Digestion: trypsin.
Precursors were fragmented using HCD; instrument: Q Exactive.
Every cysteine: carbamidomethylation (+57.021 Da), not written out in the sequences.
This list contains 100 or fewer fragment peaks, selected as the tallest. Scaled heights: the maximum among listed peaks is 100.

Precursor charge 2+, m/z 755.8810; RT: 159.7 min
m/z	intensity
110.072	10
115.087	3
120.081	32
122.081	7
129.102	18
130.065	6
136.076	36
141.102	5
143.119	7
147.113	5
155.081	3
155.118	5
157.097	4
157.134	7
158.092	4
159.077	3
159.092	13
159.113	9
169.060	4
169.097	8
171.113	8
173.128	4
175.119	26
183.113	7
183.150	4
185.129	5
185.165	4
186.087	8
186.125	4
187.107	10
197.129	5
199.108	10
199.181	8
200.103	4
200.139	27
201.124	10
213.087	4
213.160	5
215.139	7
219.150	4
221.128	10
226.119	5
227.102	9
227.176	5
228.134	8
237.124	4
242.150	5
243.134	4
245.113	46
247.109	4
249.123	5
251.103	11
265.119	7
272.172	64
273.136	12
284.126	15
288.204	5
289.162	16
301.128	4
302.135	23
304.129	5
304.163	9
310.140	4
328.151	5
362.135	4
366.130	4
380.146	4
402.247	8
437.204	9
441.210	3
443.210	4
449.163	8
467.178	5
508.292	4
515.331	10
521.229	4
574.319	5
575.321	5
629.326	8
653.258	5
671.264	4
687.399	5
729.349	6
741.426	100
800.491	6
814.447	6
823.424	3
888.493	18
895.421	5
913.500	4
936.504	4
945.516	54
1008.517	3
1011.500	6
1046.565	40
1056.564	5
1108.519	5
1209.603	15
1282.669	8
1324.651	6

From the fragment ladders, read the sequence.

The precursor, m/z 755.8810 with charge state 2+, has neutral mass 1509.747 Da.

y ladder as read from the C-terminus, with water plus a proton (19.018) as the base:
y1 175.119: +156.101 = R
y? 289.162: +114.043 = a gap consistent with N, or G + G
y? 402.247: +113.085 = L/I
y? 515.331: +113.084 = L/I
y? 741.426: +226.095 = tentatively E + P, order unknown
y? 888.493: +147.067 = F
y? 945.516: +57.023 = G
y? 1046.565: +101.049 = T
y? 1324.651: +278.086 = tentatively D + Y, or M + M(+15.99), order unknown
Final y -> MH+: 186.10 = tentatively S + V, order unknown

b ions in order from the N-terminus, measured from a proton (1.007):
b2 187.107: +186.100 = tentatively S + V, order unknown
b3 302.135: +115.028 = D

The complement of y 1046.565 lies 163.06 from b 302.135: Y

Sequence with mass gaps: {186.100}DYTGF{226.095}LL{114.043}R. I and L are not distinguished.

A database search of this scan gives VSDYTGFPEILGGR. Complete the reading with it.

The gap of 186.100 is VS, calculated 186.100.
The gap of 226.095 is PE, calculated 226.095.
The gap of 114.043 is GG, calculated 114.043.
Calculated mass 1509.746 Da; observed 1509.747 Da.

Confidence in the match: very high, 99%
Assigned peaks: immonium F 120.081, immonium Y 136.076, int LG-CO 143.119, y1-NH3 158.092, int TG 159.077, a2 159.113, b2-H2O 169.097, int LG 171.113, y1 175.119, b2 187.107, int PE-CO 199.108, int IL-CO 199.181, int EI-CO 215.139, int PE 227.102, int IL 227.176, int LGG 228.134, int YT-CO 237.124, int EI 243.134, int YT-H2O 247.109, int YT 265.119, b3-H2O 284.126, y3 289.162, b3 302.135, int DYT-H2O 362.135, int SDY 366.130, int DYT 380.146, y4 402.247, int SDYT 467.178, y5 515.331, y7 741.426, y8 888.493, y9 945.516, y10 1046.565, y12 1324.651